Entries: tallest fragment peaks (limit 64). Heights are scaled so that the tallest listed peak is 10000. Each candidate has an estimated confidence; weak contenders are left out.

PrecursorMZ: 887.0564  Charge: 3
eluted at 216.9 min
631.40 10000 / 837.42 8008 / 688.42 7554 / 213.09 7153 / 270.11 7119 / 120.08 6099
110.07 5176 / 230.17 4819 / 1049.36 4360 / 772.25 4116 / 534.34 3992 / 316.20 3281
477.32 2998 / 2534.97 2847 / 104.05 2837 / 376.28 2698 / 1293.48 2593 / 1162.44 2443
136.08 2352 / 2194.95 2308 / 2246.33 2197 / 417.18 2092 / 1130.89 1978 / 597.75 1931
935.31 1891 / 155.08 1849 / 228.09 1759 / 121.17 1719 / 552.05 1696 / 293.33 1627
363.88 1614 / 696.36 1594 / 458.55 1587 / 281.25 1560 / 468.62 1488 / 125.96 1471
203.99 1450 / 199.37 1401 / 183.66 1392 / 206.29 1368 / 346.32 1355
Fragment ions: 376.28 y1+, 477.32 y2+, 534.34 y3+, 631.40 y4+, 316.20 y4++, 688.42 y5+, 837.42 y6+, 772.25 b7+, 935.31 b8+, 1049.36 b9+, 1162.44 b10+, 1293.48 b11+, 155.08 internal-GP, 213.09 internal-PD, 270.11 internal-GPD, 417.18 internal-FGPD, 104.05 imm. M, 110.07 imm. H, 120.08 imm. F, 136.08 imm. Y, 230.17 tag ion
Proposed peptide: DMHGDSEYNIMFGPDIC[Methylthio]GPGTK[TMT6plex]
Probability: 99%
Precursor mass error: +1.8 ppm | Intensity explained: 73% | Protein match: Calreticulin (CALR, P15253) | Residues: 121-142

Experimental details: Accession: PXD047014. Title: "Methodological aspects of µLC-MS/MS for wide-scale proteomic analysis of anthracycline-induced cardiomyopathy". This one is from Oryctolagus cuniculus. LV myocardium lysed in SDC/urea, TCEP/MMTS, acetone precipitation, Lys-C/trypsin digestion, TMT 10-plex labelling and pooling, high-pH reversed-phase fractionation, microflow (HALO C18, 1 mm) or nanoflow LC on Q Exactive Plus, positive mode MS2. Conditions of this sample: strain: New Zealand White; material: left ventricular myocardium; tmt channels: daunorubicin-treated and saline control, 3 animals each. The enzyme used for digestion was trypsin. Precursors were fragmented using HCD.